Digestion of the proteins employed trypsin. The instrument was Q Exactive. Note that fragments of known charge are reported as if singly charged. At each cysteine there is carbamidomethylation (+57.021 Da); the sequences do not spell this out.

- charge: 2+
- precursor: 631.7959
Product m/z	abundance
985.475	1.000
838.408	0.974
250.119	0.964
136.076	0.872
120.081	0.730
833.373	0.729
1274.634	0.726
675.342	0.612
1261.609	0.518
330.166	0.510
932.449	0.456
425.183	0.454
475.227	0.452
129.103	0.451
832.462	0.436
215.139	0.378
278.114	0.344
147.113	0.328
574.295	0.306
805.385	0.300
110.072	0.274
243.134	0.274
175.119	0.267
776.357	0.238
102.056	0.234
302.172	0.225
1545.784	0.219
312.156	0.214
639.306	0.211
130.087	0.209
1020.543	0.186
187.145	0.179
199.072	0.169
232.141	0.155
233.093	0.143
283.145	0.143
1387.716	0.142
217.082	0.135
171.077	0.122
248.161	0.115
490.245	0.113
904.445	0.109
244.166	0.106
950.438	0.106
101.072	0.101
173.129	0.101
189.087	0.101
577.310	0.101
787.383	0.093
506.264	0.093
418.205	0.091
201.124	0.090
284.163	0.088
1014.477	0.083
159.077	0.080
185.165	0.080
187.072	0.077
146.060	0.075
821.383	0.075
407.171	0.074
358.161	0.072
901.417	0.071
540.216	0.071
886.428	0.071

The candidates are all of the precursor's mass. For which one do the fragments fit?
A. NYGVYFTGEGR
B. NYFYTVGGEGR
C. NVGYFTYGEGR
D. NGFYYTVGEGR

Answer: B (NYFYTVGGEGR).

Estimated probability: 0.99
Peak assignments: 102.056 -> immonium E | 120.081 -> immonium F | 136.076 -> immonium Y | 159.077 -> internal GE-CO | 173.129 -> internal TV-CO | 175.119 -> y1+ | 187.072 -> internal GE | 201.124 -> internal TV | 232.141 -> y2+ | 250.119 -> a2+ | 278.114 -> b2+ | 407.171 -> b3-H2O+ | 418.205 -> y4+ | 425.183 -> b3+ | 475.227 -> y5+ | 574.295 -> y6+ | 675.342 -> y7+ | 821.383 -> y8-NH3+ | 838.408 -> y8+ | 985.475 -> y9+